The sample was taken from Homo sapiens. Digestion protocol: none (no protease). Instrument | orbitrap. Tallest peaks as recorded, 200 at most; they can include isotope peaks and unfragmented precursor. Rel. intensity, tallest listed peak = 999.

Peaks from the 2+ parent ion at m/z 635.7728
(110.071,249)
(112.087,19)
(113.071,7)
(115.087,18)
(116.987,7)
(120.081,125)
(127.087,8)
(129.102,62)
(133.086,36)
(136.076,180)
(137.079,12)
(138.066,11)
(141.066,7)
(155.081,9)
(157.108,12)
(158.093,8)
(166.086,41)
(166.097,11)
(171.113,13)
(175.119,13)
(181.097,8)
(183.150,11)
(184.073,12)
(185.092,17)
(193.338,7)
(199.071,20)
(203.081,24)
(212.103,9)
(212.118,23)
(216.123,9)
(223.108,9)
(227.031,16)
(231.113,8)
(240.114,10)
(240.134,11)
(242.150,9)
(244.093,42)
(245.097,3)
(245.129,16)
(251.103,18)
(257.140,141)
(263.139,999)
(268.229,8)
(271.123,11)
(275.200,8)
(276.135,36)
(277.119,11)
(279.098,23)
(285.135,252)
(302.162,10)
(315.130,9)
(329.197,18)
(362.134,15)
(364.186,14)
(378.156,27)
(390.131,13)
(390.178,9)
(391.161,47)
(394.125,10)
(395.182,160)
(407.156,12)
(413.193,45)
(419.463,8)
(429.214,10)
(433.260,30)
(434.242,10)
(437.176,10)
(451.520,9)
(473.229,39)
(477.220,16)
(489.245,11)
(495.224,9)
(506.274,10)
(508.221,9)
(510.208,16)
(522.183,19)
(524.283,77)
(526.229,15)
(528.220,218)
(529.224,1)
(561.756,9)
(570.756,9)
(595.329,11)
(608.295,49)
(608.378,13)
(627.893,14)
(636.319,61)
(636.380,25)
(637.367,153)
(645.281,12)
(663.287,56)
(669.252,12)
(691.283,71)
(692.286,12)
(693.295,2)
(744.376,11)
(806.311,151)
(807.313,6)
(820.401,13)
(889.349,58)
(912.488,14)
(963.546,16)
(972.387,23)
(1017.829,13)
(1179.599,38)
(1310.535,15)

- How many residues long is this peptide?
  Its length is 10 residues.

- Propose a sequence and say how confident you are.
  #1 HFQDYDTTPF: 0.99

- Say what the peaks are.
  y1 = 166.086; y2 = 263.139; y3 = 364.186; b2 = 285.135; b3 = 413.193; b4 = 528.220; b5 = 691.283; b6 = 806.311; y2-18 = 245.129; b3-18 = 395.182; b4-18 = 510.208; b7-18 = 889.349; a2 = 257.140; a5 = 663.287; int QD = 244.093; int DY-28 = 251.103; int FQ = 276.135; int DY = 279.098; int FQD = 391.161; int DYD = 394.125; int QDY = 407.156; int QDYD = 522.183; imm. H = 110.071; imm. F = 120.081; imm. Y = 136.076; imm. Y iso1 = 137.079; int QD iso1 = 245.097; b4 iso1 = 529.224; b5 iso1 = 692.286; b5 iso2 = 693.295; b6 iso1 = 807.313